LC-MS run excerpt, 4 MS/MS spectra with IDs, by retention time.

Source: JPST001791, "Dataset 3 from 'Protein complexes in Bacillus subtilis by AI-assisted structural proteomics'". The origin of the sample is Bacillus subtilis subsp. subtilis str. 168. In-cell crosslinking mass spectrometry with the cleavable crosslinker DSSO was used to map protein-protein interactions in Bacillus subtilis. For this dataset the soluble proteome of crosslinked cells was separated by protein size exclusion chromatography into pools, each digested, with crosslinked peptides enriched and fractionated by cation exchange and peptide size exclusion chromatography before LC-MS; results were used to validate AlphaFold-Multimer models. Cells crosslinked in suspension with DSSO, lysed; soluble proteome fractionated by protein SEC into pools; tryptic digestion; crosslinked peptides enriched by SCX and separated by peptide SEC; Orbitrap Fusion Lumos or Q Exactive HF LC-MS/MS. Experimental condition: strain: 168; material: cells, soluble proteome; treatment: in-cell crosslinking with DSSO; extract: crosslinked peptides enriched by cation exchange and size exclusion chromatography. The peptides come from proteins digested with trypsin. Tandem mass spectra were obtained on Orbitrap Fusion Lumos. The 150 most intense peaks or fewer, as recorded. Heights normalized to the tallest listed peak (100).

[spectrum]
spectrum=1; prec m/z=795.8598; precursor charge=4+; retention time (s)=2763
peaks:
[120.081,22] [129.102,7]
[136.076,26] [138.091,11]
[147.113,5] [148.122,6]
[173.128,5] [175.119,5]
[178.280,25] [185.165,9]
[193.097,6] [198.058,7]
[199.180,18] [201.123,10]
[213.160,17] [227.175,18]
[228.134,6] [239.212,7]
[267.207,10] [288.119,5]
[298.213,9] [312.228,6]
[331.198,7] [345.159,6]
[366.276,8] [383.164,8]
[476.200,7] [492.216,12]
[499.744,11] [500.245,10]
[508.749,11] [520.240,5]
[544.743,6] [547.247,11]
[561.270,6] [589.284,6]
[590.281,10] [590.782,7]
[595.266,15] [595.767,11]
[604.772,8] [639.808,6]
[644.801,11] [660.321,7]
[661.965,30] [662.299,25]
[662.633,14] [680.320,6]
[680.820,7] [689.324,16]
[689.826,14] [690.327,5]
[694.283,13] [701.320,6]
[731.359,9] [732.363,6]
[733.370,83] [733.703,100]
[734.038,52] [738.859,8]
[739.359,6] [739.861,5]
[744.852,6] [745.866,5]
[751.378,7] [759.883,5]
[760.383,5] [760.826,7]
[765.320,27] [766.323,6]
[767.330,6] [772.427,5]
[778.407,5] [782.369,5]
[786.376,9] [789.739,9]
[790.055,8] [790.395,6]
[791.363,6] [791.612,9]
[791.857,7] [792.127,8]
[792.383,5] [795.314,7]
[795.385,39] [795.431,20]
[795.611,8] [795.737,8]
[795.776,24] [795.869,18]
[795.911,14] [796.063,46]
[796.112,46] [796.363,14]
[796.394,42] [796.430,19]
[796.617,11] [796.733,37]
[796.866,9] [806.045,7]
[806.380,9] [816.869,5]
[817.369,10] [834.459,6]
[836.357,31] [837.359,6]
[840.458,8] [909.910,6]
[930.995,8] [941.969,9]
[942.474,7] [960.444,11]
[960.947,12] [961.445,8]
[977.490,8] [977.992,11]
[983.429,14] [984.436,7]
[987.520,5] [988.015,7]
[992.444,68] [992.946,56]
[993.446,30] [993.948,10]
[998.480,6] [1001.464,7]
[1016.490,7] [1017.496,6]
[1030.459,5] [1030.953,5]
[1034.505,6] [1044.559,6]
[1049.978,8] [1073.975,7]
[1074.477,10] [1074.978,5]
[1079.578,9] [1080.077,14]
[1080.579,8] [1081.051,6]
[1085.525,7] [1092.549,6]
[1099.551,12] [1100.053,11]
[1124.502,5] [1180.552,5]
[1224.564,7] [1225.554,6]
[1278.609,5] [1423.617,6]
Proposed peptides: {"IGC[+71.0371]MIAATTTYPM[+15.9949]TSKPEDVFAAM[+15.9949]ENER": "90%"}
Peak assignments:
| m/z | ion |
|---|---|
| 120.081 | F immonium |
| 136.076 | Y immonium |
| 175.119 | y1 |
| 345.159 | b3 |
| 383.164 | y6++ |
| 476.200 | b4 |
| 492.216 | y8++ |
| 547.247 | y4 |
| 561.270 | int(PM[+15.9949]TSK) |
| 589.284 | b5 |
| 660.321 | b6 |
| 661.965 | y17+++ |
| 662.299 | y17+++ M+1 |
| 662.633 | y17+++ M+2 |
| 694.283 | y5 |
| 701.320 | y6-CH4SO |
| 731.359 | b7 |
| 732.363 | b7 M+1 |
| 765.320 | y6 |
| 766.323 | y6 M+1 |
| 767.330 | y6 M+2 |
| 791.363 | precursor-H2O++++ |
| 791.612 | precursor-NH3++++ |
| 791.857 | precursor-NH3++++ M+1 |
| 795.869 | precursor++++ |
| 796.112 | precursor++++ M+1 |
| 796.363 | precursor++++ M+2 |
| 796.617 | precursor++++ M+3 |
| 817.369 | y21+++ |
| 836.357 | y7 |
| 837.359 | y7 M+1 |
| 960.444 | y17-CH4SO++ |
| 960.947 | y17-CH4SO++ M+1 |
| 961.445 | y17-CH4SO++ M+2 |
| 983.429 | y8 |
| 984.436 | y8 M+1 |
| 992.444 | y17++ |
| 992.946 | y17++ M+1 |
| 993.446 | y17++ M+2 |
| 993.948 | y17++ M+3 |
| 1016.490 | b10-H2O |
| 1017.496 | b10-H2O M+1 |
| 1034.505 | b10 |
| 1049.978 | b19++ |
| 1073.975 | y18++ |
| 1074.477 | y18++ M+1 |
| 1074.978 | y18++ M+2 |
| 1124.502 | y19++ |
| 1423.617 | y12 |

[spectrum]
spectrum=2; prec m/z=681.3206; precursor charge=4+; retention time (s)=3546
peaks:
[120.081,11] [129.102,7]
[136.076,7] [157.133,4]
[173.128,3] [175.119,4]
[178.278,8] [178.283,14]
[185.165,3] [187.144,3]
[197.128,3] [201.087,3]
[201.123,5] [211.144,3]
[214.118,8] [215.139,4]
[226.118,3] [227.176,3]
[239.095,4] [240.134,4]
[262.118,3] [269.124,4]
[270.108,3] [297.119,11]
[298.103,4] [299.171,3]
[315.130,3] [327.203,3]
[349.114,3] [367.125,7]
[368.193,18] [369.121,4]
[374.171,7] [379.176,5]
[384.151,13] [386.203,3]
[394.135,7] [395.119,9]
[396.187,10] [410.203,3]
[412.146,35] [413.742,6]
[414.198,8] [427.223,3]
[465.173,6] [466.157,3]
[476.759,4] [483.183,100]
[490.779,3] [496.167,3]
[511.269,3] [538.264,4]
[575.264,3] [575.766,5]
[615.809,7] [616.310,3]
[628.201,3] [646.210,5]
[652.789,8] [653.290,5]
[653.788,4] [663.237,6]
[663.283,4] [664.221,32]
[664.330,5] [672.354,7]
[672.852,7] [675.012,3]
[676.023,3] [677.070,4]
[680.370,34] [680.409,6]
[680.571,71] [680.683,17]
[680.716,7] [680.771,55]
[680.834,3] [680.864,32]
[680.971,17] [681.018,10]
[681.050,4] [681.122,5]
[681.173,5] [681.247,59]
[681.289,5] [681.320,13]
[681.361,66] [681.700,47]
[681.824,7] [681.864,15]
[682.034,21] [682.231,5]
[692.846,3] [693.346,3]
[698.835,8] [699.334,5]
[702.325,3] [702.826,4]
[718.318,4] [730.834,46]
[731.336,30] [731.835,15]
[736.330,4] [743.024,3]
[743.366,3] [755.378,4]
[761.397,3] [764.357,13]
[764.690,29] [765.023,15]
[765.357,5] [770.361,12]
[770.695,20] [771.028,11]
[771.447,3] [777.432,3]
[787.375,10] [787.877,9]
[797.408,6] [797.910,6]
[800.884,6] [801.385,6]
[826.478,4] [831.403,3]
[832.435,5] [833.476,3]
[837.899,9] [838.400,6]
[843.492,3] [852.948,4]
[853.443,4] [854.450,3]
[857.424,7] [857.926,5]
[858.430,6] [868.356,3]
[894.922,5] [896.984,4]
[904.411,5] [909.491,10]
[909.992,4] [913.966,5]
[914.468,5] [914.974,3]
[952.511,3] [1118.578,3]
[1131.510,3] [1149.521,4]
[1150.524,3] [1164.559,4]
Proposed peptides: {"EAGGVPFEFNTIGVDDGIAM[Oxidation]GHIGM[Oxidation]R": "99%"}
Peak assignments:
| m/z | ion |
|---|---|
| 120.081 | F immonium |
| 175.119 | y1 |
| 201.087 | b2 |
| 214.118 | int(GGV) |
| 297.119 | b4-H2O |
| 315.130 | b4 |
| 374.171 | int(PFE) |
| 379.176 | y3 |
| 386.203 | a5 |
| 396.187 | b5-H2O |
| 414.198 | b5 |
| 652.789 | y12++ |
| 653.290 | y12++ M+1 |
| 653.788 | y12++ M+2 |
| 677.070 | precursor-NH3++++ |
| 681.320 | precursor++++ |
| 698.835 | y14-CH4SO++ |
| 699.334 | y14-CH4SO++ M+1 |
| 702.325 | y13++ |
| 702.826 | y13++ M+1 |
| 730.834 | y14++ |
| 731.336 | y14++ M+1 |
| 731.835 | y14++ M+2 |
| 736.330 | int(PFEFNT) |
| 770.361 | y21+++ |
| 770.695 | y21+++ M+1 |
| 771.028 | y21+++ M+2 |
| 837.899 | y16++ |
| 838.400 | y16++ M+1 |
| 894.922 | y17++ |
| 904.411 | y8 |
| 1131.510 | b11-H2O |
| 1149.521 | b11 |
| 1150.524 | b11 M+1 |

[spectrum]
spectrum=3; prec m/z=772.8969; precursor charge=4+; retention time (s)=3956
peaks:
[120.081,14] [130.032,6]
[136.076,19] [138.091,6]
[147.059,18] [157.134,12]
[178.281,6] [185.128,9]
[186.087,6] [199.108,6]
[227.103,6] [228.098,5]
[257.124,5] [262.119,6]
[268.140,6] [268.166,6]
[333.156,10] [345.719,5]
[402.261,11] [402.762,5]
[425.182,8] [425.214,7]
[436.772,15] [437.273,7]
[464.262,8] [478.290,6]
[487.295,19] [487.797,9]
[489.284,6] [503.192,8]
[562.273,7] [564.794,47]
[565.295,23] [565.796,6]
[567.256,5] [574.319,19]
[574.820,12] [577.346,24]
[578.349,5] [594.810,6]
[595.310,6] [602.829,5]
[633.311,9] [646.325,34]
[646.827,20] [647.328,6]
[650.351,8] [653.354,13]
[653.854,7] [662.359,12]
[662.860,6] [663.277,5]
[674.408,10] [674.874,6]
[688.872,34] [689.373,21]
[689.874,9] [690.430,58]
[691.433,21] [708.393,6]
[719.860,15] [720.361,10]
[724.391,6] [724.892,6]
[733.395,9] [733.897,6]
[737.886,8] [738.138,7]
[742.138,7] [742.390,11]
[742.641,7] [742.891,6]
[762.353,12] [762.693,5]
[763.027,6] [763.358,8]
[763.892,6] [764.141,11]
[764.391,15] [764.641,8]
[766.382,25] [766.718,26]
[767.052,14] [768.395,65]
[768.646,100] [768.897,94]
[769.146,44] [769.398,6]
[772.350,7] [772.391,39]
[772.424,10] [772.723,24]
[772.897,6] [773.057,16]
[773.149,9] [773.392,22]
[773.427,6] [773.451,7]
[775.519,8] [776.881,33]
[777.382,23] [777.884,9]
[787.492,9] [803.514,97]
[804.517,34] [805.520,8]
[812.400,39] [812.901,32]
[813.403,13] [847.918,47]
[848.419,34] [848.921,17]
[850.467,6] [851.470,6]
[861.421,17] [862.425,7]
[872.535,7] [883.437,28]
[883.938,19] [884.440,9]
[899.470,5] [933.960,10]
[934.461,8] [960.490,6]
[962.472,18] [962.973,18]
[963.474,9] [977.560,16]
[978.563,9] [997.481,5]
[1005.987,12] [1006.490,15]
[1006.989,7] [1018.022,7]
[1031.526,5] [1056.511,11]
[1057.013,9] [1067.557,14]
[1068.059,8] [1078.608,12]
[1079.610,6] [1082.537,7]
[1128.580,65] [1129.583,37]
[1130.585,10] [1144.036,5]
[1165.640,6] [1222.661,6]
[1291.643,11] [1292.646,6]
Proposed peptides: {"[-17.0265]-QRPVLLIC[+71.0371]TSGTAAANFYPAVVEAHYSR": "90%"}
Peak assignments:
| m/z | ion |
|---|---|
| 120.081 | F immonium |
| 136.076 | Y immonium |
| 186.087 | int(AN) |
| 257.124 | int(AAN) |
| 262.119 | int(NF) |
| 268.140 | b2 |
| 268.166 | int(PAV) |
| 333.156 | int(ANF) |
| 345.719 | b6++ |
| 402.261 | b7++ |
| 402.762 | b7++ M+1 |
| 425.182 | int(NFY) |
| 425.214 | y3 |
| 464.262 | b4 |
| 489.284 | b8++ |
| 562.273 | y4 |
| 564.794 | y10++ |
| 565.295 | y10++ M+1 |
| 565.796 | y10++ M+2 |
| 574.319 | b10-H2O++ |
| 574.820 | b10-H2O++ M+1 |
| 577.346 | b5 |
| 578.349 | b5 M+1 |
| 602.829 | b11-H2O++ |
| 633.311 | y5 |
| 646.325 | y11++ |
| 646.827 | y11++ M+1 |
| 647.328 | y11++ M+2 |
| 653.354 | b12-H2O++ |
| 653.854 | b12-H2O++ M+1 |
| 662.359 | b12++ |
| 662.860 | b12++ M+1 |
| 688.872 | b13-H2O++ |
| 689.373 | b13-H2O++ M+1 |
| 689.874 | b13-H2O++ M+2 |
| 690.430 | b6 |
| 691.433 | b6 M+1 |
| 719.860 | y12++ |
| 720.361 | y12++ M+1 |
| 724.391 | b14-H2O++ |
| 724.892 | b14-H2O++ M+1 |
| 733.395 | b14++ |
| 733.897 | b14++ M+1 |
| 762.353 | y6 |
| 763.358 | y6 M+1 |
| 768.395 | precursor-H2O++++ |
| 768.646 | precursor-NH3++++ |
| 768.897 | precursor-NH3++++ M+1 |
| 769.146 | precursor-NH3++++ M+2 |
| 769.398 | precursor-NH3++++ M+3 |
| 772.897 | precursor++++ |
| 773.149 | precursor++++ M+1 |
| 775.519 | a7 |
| 776.881 | y13++ |
| 777.382 | y13++ M+1 |
| 777.884 | y13++ M+2 |
| 803.514 | b7 |
| 804.517 | b7 M+1 |
| 805.520 | b7 M+2 |
| 812.400 | y14++ |
| 812.901 | y14++ M+1 |
| 813.403 | y14++ M+2 |
| 847.918 | y15++ |
| 848.419 | y15++ M+1 |
| 848.921 | y15++ M+2 |
| 861.421 | y7 |
| 862.425 | y7 M+1 |
| 883.437 | y16++ |
| 883.938 | y16++ M+1 |
| 884.440 | y16++ M+2 |
| 899.470 | b17++ |
| 933.960 | y17++ |
| 934.461 | y17++ M+1 |
| 960.490 | y8 |
| 962.472 | y18++ |
| 962.973 | y18++ M+1 |
| 963.474 | y18++ M+2 |
| 977.560 | b8 |
| 978.563 | b8 M+1 |
| 1005.987 | y19++ |
| 1006.490 | y19++ M+1 |
| 1006.989 | y19++ M+2 |
| 1031.526 | y9 |
| 1056.511 | y20++ |
| 1057.013 | y20++ M+1 |
| 1078.608 | b9 |
| 1079.610 | b9 M+1 |
| 1128.580 | y10 |
| 1129.583 | y10 M+1 |
| 1130.585 | y10 M+2 |
| 1165.640 | b10 |
| 1222.661 | b11 |
| 1291.643 | y11 |
| 1292.646 | y11 M+1 |

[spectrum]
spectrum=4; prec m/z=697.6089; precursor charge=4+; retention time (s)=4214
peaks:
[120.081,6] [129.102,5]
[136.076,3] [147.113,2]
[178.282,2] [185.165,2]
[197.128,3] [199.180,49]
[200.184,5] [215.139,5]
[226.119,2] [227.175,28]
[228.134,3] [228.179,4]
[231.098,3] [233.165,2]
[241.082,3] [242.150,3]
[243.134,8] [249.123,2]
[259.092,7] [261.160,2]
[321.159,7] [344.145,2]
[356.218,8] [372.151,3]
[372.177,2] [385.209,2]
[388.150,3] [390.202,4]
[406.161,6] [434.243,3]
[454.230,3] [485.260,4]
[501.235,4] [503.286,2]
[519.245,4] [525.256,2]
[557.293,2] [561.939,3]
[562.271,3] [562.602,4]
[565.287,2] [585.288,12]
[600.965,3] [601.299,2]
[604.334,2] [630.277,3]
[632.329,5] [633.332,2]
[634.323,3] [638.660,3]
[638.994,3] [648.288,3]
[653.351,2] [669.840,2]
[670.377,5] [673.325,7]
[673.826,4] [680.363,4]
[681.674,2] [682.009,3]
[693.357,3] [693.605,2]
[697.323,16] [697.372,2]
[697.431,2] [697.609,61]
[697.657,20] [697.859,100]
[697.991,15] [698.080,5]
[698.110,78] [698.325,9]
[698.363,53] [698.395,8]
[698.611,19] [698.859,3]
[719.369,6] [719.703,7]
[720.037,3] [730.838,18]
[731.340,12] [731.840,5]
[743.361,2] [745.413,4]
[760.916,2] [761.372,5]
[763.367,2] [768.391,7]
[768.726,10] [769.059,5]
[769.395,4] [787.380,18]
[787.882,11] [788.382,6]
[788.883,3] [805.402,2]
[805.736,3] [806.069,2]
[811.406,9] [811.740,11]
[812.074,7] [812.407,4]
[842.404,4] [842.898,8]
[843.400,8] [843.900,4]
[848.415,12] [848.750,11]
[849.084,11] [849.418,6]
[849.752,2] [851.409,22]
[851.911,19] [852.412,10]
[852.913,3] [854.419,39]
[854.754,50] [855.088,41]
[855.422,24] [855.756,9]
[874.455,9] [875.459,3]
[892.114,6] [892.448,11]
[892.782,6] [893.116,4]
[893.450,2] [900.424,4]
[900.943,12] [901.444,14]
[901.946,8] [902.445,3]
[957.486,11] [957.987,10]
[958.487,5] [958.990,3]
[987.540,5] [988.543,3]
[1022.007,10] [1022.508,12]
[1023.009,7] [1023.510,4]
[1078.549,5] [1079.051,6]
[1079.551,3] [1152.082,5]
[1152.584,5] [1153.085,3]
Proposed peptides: {"LLEEFLELVQIDSETKHEAEIC[+71.0371]K": "90%"}
Peak assignments:
| m/z | ion |
|---|---|
| 120.081 | F immonium |
| 129.102 | y1-H2O |
| 147.113 | y1 |
| 199.180 | a2 |
| 200.184 | a2 M+1 |
| 215.139 | int(LE-CO) |
| 227.175 | b2 |
| 228.134 | int(VQ) |
| 228.179 | b2 M+1 |
| 231.098 | int(ET) |
| 233.165 | int(FL-CO) |
| 241.082 | int(EE-H2O) |
| 242.150 | int(QI) |
| 243.134 | int(LE) |
| 259.092 | int(EE) |
| 261.160 | int(FL) |
| 321.159 | y2 |
| 356.218 | b3 |
| 372.177 | int(LEE) |
| 388.150 | int(EEF-H2O) |
| 390.202 | int(EFL) |
| 406.161 | int(EEF) |
| 434.243 | y3 |
| 485.260 | b4 |
| 503.286 | int(FLEL) |
| 519.245 | int(LEEF) |
| 525.256 | y13+++ |
| 565.287 | y9++ |
| 600.965 | y15+++ |
| 601.299 | y15+++ M+1 |
| 604.334 | a5 |
| 632.329 | b5 |
| 633.332 | b5 M+1 |
| 634.323 | y5 |
| 638.660 | y16+++ |
| 638.994 | y16+++ M+1 |
| 673.325 | y11++ |
| 673.826 | y11++ M+1 |
| 681.674 | y17+++ |
| 682.009 | y17+++ M+1 |
| 693.357 | precursor-NH3++++ |
| 693.605 | precursor-NH3++++ M+1 |
| 697.609 | precursor++++ |
| 697.859 | precursor++++ M+1 |
| 698.110 | precursor++++ M+2 |
| 698.363 | precursor++++ M+3 |
| 719.369 | y18+++ |
| 719.703 | y18+++ M+1 |
| 720.037 | y18+++ M+2 |
| 730.838 | y12++ |
| 731.340 | y12++ M+1 |
| 731.840 | y12++ M+2 |
| 745.413 | b6 |
| 763.367 | y6 |
| 768.391 | y19+++ |
| 768.726 | y19+++ M+1 |
| 769.059 | y19+++ M+2 |
| 769.395 | y19+++ M+3 |
| 787.380 | y13++ |
| 787.882 | y13++ M+1 |
| 788.382 | y13++ M+2 |
| 788.883 | y13++ M+3 |
| 811.406 | y20+++ |
| 811.740 | y20+++ M+1 |
| 812.074 | y20+++ M+2 |
| 812.407 | y20+++ M+3 |
| 842.404 | y14-H2O++ |
| 842.898 | y14-NH3++ |
| 843.400 | y14-NH3++ M+1 |
| 843.900 | y14-NH3++ M+2 |
| 851.409 | y14++ |
| 851.911 | y14++ M+1 |
| 852.412 | y14++ M+2 |
| 852.913 | y14++ M+3 |
| 854.419 | y21+++ |
| 854.754 | y21+++ M+1 |
| 855.088 | y21+++ M+2 |
| 855.422 | y21+++ M+3 |
| 874.455 | b7 |
| 875.459 | b7 M+1 |
| 892.114 | y22+++ |
| 892.448 | y22+++ M+1 |
| 892.782 | y22+++ M+2 |
| 893.116 | y22+++ M+3 |
| 900.424 | y7 |
| 900.943 | y15++ |
| 901.444 | y15++ M+1 |
| 901.946 | y15++ M+2 |
| 902.445 | y15++ M+3 |
| 957.486 | y16++ |
| 957.987 | y16++ M+1 |
| 958.487 | y16++ M+2 |
| 958.990 | y16++ M+3 |
| 987.540 | b8 |
| 988.543 | b8 M+1 |
| 1022.007 | y17++ |
| 1022.508 | y17++ M+1 |
| 1023.009 | y17++ M+2 |
| 1023.510 | y17++ M+3 |
| 1078.549 | y18++ |
| 1079.051 | y18++ M+1 |
| 1079.551 | y18++ M+2 |
| 1152.082 | y19++ |
| 1152.584 | y19++ M+1 |
| 1153.085 | y19++ M+2 |